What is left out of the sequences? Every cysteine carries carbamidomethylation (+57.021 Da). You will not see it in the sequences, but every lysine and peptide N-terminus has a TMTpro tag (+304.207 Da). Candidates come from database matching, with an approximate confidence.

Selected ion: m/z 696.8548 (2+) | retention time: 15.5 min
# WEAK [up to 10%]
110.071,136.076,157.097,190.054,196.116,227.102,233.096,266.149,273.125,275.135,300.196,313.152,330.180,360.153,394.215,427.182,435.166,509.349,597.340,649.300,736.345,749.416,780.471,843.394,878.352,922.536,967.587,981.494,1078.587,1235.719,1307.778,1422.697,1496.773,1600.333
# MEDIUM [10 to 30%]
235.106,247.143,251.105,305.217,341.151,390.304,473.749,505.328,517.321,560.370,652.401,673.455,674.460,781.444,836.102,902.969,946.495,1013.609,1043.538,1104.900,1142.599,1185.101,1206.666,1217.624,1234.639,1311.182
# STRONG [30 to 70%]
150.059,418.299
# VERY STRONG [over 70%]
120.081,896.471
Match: LSFEDFVTM (0.99)
Calculated mass: 1391.6967 Da
Matched intensity: 47%
Protein: Peflin (PEF1, Q9UBV8)
Location: 270-278
Neutral mass: 1391.695 Da
Termini: one end was not made by the enzyme
Peak labels: b_5 = 896.47, imm(F) = 120.08, b_1 = 418.30, y_1 = 150.06, b_3 = 652.40, b_6 = 1043.54, b_7 = 1142.60, a_1 = 390.30, internal SF = 235.11, cleaved tag = 305.22, y_2 = 251.11, b_2 = 505.33, internal FV = 247.14, b_4 = 781.44, y_2-18 = 233.10

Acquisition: Source organism: Homo sapiens. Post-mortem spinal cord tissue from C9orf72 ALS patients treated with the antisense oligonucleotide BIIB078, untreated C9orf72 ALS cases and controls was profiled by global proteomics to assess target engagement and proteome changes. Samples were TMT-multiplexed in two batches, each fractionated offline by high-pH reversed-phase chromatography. Proteolysis was carried out with trypsin. Instrument and fragmentation method: Orbitrap Astral, HCD.